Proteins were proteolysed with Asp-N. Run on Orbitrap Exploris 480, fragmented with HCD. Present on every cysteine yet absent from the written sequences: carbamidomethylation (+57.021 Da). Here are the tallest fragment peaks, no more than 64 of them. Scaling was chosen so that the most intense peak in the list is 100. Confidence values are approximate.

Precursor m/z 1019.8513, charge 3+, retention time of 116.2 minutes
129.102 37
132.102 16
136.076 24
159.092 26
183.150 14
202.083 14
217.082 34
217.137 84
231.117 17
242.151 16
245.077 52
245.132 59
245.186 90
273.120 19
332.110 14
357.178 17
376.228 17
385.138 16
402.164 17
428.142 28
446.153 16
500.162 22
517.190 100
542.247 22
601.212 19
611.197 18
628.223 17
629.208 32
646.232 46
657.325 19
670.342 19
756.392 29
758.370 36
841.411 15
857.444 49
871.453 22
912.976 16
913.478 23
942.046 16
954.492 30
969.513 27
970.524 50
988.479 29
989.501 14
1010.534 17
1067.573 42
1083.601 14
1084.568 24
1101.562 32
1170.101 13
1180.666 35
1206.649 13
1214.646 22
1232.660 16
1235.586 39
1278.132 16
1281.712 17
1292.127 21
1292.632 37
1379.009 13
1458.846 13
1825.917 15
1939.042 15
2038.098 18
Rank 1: DESNAEPLSEDKGNLLLTGDKDQLVMLL (90%)
Mods: none; Share of listed intensity explained: 41%; Backbone bonds with an ion: 11 of 27; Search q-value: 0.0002; Observed mass: 3056.532 Da
Fragment matches: y1 +L at 132.102; y2 +L at 245.186; y3 +M at 376.228; y11 at 1232.660; b2 +DE at 245.077; b3 +S at 332.110; b4 +N at 446.153; b5 +A at 517.190; b6 +E at 646.232; b23²⁺ at 1235.586; b24²⁺ +L at 1292.127; y11-H2O at 1214.646; b4-H2O at 428.142; b5-NH3 at 500.162; b6-H2O at 628.223; b6-NH3 at 629.208; a2 at 217.082; internal SNA at 273.120; internal DQL at 357.178; internal ESNA at 402.164; internal PLSED at 542.247; internal PLSEDK at 670.342; b24²⁺ isotope at 1292.632